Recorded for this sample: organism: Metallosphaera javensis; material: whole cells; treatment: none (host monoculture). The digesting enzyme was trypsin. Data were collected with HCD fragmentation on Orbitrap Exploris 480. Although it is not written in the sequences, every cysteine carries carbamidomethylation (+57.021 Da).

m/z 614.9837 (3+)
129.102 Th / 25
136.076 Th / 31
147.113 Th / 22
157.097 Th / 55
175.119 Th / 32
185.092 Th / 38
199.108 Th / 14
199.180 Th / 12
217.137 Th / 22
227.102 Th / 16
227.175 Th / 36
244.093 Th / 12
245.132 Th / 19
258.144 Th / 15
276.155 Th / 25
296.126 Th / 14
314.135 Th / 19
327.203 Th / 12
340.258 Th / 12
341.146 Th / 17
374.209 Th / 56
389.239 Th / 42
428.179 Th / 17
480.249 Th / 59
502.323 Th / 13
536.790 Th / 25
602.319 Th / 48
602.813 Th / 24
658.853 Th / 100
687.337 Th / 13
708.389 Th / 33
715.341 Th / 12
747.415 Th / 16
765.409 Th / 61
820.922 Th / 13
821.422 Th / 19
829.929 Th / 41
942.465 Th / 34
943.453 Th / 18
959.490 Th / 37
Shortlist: {"SPENVLMIPDSEISRR": "high, 99%"}
Precursor error: -0.7 ppm
Precursor neutral mass: 1841.929 Da
Stretches of unproven order: S1-P2, L6-M7, P9-D10, S11-R15
Peaks accounted for: 157.097 is a2+, 175.119 is y1+, 185.092 is b2+, 199.108 is int PE-CO, 217.137 is int LM-CO, 227.102 is int PE, 244.093 is int EN, 245.132 is int LM, 296.126 is b3-H2O+, 314.135 is b3+, 327.203 is int NVL, 341.146 is int PEN, 374.209 is y6++, 428.179 is b4+, 480.249 is y8++, 536.790 is y9++, 658.853 is y11++, 708.389 is y12++, 747.415 is y6+, 765.409 is y13++, 820.922 is y14-H2O++, 821.422 is y14-NH3++, 829.929 is y14++, 942.465 is y8-NH3+, 959.490 is y8+